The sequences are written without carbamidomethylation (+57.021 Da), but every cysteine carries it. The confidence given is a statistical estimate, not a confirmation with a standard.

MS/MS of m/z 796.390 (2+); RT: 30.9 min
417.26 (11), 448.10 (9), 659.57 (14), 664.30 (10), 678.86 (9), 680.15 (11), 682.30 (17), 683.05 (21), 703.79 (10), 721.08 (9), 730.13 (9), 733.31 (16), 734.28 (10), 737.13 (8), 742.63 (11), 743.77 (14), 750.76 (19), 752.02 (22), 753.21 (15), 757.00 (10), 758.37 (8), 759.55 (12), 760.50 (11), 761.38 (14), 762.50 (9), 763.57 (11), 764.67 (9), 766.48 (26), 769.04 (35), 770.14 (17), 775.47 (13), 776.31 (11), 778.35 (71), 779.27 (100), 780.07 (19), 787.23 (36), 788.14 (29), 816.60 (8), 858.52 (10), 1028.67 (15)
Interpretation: M(+15.99)LSSEGLAQELNQR (fairly high, 90%)
Elemental formula: C64H110N20O25S | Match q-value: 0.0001 | Neutral mass: 1590.765 Da | Order not fixed by the main ion series: M1-E5, G6-L7, A8-Q9, E10-R14
Interpreted peaks:
y9: 1028.67
y5: 659.57
y3 or b4-H2O: 417.26
y7: 858.52

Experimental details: The sample originates from Staphylococcus aureus. Conditions of this sample: genotype: wild type; treatment: albumin bait; extract: albumin pull-down. The proteins were cleaved with trypsin. Acquired on LTQ Orbitrap Elite with CID. Fragment m/z values are accurate only to about 0.5.